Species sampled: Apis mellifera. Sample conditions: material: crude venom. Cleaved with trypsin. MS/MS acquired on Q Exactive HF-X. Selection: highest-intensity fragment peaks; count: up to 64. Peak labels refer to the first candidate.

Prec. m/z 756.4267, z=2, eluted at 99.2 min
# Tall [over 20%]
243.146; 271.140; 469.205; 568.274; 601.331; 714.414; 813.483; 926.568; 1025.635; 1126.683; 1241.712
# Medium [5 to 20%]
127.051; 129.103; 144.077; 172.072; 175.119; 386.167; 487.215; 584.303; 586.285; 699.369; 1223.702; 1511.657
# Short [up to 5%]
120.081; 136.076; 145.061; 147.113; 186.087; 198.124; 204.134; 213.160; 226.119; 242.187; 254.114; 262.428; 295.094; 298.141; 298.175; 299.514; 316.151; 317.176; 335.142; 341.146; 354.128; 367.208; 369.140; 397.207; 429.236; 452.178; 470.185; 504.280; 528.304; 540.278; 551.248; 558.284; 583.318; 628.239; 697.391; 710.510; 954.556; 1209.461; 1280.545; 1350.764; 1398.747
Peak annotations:
144.077	a1+
172.072	b1+
175.119	y1+
213.160	internal VL
243.146	a2+
254.114	b2-NH3+
271.140	b2+
298.141	internal VDT-H2O
298.175	internal LPS
316.151	internal VDT
369.140	b3-NH3+
386.167	b3+
429.236	internal DTVL
469.205	b4-H2O+
470.185	b4-NH3+
487.215	b4+
504.280	y4+
568.274	b5-H2O+
583.318	y5-H2O+
584.303	y5-NH3+
586.285	b5+
601.331	y5+
697.391	y6-NH3+
699.369	b6+
714.414	y6+
813.483	y7+
926.568	y8+
1025.635	y9+
1126.683	y10+
1223.702	y11-H2O+
1241.712	y11+
Rank 1: [+57.0215]-NVDTVLVLPSIER
Reliability: probable
Modifications: carbamidomethylation on the N-terminus
Elemental formula: C66H114N18O22
Calculated monoisotopic mass: 1510.8355 Da
Error: +2.2 ppm
Cleavages seen: 10 of 12
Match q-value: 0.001
Order taken from the database: S10-E12